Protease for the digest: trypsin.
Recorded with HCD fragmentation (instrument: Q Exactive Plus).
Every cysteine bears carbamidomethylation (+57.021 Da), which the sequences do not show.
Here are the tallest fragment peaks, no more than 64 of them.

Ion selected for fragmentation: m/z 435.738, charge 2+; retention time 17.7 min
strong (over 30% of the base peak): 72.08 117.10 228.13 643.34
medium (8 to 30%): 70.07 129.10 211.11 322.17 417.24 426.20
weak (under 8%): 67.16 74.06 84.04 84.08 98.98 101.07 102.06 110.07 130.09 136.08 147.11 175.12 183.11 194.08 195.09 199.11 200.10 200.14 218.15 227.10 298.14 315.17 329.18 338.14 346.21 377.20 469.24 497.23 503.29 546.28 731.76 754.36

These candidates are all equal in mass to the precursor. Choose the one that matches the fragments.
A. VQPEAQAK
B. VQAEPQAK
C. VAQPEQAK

Choose A, VQPEAQAK. Matched b and y ion counts: 8 for A, 6 for B and 3 for C.

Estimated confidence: very high, 99%
Fragment matches: 70.07 Imm-P; 72.08 Imm-V; 84.04 Imm-E-H2O; 84.08 Imm-K-NH3; 101.07 Imm-Q; 102.06 Imm-E; 129.10 y1-H2O; 130.09 y1-NH3; 147.11 y1; 199.11 int. PE-CO; 200.10 int. AQ; 200.14 a2; 211.11 b2-NH3; 218.15 y2; 227.10 int. PE; 228.13 b2; 298.14 int. PEA; 322.17 y6 2+; 329.18 y3-NH3; 346.21 y3; 377.20 y7-H2O 2+; 417.24 y4; 426.20 int. QPEA; 497.23 int. PEAQA; 546.28 y5; 643.34 y6